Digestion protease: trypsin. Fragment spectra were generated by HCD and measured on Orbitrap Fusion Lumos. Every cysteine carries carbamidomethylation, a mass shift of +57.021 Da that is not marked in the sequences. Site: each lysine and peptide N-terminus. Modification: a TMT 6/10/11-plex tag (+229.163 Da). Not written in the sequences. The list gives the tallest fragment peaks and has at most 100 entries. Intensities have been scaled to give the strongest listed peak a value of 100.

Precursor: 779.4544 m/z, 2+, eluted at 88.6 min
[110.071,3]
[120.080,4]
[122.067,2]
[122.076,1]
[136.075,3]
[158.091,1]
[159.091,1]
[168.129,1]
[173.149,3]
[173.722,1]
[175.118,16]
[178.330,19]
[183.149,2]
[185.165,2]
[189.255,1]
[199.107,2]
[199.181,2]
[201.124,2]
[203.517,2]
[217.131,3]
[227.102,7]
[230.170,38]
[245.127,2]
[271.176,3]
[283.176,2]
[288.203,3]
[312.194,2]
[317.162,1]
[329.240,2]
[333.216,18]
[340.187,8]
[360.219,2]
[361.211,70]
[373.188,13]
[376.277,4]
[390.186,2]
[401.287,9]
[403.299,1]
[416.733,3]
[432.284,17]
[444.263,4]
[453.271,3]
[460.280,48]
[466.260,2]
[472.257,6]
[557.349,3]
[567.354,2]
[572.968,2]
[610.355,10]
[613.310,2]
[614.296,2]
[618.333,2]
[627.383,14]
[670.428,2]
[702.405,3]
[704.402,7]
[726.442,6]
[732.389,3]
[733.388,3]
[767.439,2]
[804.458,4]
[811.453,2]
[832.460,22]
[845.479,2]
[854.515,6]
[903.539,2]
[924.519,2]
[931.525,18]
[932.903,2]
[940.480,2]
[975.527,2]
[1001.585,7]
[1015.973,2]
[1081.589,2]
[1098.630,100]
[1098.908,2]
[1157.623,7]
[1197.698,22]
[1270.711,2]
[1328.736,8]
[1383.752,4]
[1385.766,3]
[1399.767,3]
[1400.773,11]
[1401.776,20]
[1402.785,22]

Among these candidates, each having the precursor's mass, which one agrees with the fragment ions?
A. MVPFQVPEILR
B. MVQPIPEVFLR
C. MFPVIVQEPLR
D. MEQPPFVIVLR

Best fit: A
Count the b and y ions that match: 15 for A, 7 for B, 7 for C and 5 for D.

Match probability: 99%
Peak annotations: y9 at 1098.630, b1 at 361.211, b2 at 460.280, cleaved tag at 230.170, y10 at 1197.698, b5 at 832.460, a1 at 333.216, b6 at 931.525, a2 at 432.284, y1 at 175.118, y5 at 627.383, internal PFQ at 373.188, y5-17 at 610.355, y3 at 401.287, internal PEI at 340.187, internal PE at 227.102, y8 at 1001.585, b8 at 1157.623, b4 at 704.402, internal VPFQ at 472.257, y7 at 854.515, immonium F at 120.080, y2 at 288.203, y2-17 at 271.176, internal PEIL at 453.271, internal PF-28 at 217.131, a6 at 903.539, internal PE-28 at 199.107, internal PF at 245.127, b9 at 1270.711, y1-17 at 158.091